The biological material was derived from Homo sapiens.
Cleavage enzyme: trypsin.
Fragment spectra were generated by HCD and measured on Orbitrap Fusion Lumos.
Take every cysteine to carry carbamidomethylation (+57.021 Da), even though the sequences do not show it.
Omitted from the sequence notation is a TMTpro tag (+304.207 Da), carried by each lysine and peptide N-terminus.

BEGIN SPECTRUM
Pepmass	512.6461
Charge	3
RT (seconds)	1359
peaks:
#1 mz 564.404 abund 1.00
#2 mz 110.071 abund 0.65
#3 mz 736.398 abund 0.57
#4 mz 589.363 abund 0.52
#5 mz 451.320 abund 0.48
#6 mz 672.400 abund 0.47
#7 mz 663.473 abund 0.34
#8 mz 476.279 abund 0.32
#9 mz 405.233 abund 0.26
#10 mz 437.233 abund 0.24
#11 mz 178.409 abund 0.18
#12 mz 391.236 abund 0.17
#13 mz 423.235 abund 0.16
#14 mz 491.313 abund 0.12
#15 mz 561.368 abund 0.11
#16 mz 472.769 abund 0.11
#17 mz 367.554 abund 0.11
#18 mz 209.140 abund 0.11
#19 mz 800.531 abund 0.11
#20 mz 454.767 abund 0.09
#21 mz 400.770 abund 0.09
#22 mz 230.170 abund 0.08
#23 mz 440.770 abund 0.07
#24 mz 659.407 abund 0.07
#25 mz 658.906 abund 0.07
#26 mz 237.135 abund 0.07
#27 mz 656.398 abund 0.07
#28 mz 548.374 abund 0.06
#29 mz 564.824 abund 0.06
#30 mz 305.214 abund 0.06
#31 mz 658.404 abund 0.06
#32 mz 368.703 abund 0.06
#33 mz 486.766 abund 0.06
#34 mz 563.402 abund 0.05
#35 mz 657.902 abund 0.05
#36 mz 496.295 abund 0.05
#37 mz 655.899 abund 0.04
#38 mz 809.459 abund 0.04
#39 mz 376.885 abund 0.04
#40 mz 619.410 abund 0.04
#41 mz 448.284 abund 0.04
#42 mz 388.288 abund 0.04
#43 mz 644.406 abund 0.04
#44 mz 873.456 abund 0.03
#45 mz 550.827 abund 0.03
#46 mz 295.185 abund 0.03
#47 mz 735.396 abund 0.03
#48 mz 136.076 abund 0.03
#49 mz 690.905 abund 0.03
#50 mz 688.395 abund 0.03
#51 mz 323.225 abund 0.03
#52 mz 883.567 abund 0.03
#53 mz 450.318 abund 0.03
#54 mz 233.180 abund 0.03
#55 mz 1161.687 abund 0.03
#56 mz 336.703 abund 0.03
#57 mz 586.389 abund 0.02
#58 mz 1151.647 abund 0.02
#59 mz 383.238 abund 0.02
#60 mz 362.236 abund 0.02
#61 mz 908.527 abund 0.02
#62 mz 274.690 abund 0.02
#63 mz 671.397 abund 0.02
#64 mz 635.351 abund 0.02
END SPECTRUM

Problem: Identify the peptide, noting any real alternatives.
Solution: GNLM[Oxidation]HVLK (0.99)

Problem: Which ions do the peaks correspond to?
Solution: 110.071 [imm. H], 209.140 [internal HV-CO], 237.135 [internal HV], 305.214 [cleaved tag], 362.236 [b1], 400.770 [y4 2+], 437.233 [b5 2+], 448.284 [a2], 451.320 [y1], 476.279 [b2], 486.766 [b6 2+], 491.313 [precursor-CH4SO 3+], 561.368 [a3], 564.404 [y2], 589.363 [b3], 663.473 [y3], 672.400 [b4-CH4SO], 736.398 [b4], 800.531 [y4], 809.459 [b5-CH4SO], 873.456 [b5], 883.567 [y5-CH4SO], 908.527 [b6-CH4SO]

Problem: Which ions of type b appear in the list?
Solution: b1, b2, b3, b4, b5 and b6.

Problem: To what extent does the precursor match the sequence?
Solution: The calculated m/z is 512.6456, so the error is +0.9 ppm.

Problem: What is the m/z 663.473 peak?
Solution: At m/z 663.473: y3, corresponding to the last 3 residues (VLK), charge 1+.